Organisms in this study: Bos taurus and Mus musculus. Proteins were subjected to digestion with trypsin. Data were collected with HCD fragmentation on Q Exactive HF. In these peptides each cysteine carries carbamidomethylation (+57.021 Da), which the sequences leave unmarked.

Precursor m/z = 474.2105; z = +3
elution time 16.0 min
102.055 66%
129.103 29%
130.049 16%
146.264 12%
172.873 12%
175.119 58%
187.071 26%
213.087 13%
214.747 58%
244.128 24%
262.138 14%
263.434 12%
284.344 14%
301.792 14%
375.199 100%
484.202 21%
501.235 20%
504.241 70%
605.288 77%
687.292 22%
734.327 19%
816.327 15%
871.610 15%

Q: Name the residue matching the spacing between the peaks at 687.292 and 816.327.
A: The residue mass of glutamate (E) is 129.043, which matches the gap of 129.035.

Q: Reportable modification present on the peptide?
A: The answer is no.

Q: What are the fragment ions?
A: 175.119 [y1], 375.199 [y3], 504.241 [y4], 605.288 [y5], 734.327 [y6], 244.128 [b2], 501.235 [b4], 687.292 [b6], 816.327 [b7], 484.202 [b4-NH3], 187.071 [int EG], 102.055 [E immonium]

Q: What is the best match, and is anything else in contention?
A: KDEQEGETEAER - 99%

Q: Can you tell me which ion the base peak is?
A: At m/z 375.199: y3, corresponding to the last 3 residues (AER), charge 1+.